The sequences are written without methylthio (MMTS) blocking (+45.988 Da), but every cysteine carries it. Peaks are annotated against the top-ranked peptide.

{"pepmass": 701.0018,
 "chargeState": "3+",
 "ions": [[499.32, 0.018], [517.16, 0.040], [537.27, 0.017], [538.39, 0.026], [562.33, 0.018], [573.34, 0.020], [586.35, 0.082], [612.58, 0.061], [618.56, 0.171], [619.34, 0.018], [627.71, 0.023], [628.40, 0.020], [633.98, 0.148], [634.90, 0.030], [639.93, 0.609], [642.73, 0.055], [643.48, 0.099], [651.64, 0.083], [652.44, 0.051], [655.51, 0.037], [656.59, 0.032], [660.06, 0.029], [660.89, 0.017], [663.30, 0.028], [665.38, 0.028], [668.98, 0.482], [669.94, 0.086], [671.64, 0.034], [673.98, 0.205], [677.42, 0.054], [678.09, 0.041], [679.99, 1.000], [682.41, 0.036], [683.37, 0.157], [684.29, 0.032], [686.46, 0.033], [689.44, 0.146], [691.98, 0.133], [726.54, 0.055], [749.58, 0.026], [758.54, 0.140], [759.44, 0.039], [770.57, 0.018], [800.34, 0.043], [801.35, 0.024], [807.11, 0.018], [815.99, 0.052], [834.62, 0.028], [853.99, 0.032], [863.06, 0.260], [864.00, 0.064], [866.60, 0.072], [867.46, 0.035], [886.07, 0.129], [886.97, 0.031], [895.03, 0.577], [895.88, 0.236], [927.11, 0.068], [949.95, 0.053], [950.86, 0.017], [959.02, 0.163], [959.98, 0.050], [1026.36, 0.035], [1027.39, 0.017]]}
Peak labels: 586.35 = b6, 639.93 = y16+++, 651.64 = b12++, 663.30 = y5, 683.37 = b7-H2O, 691.98 = y11-H2O++, 758.54 = y12++, 800.34 = y6, 801.35 = y6 iso1, 815.99 = y13++, 886.07 = y15-H2O++, 895.03 = y15++, 959.02 = y16++, 1026.36 = y8, 1027.39 = y8 iso1
Possible sequences:
#1 ALKGTDDM[Oxidation]RAPEHTHYSR, probability 99%
Matched intensity: 35%
Bonds covered: 7 of 17
Species: Bemisia tabaci
Observed mass: 2099.984 Da

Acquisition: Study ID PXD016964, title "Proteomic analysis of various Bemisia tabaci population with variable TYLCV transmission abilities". The sample was obtained from Bemisia tabaci. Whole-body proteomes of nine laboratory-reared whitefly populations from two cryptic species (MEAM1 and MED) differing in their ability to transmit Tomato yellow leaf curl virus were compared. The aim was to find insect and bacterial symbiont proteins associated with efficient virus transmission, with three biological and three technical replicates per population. Sample conditions: material: whole adult insects; medium: cotton seedlings. Enzymatic digestion was performed using trypsin. Acquisition was done on LTQ Orbitrap Velos. Fragment m/z values are accurate only to about 0.5.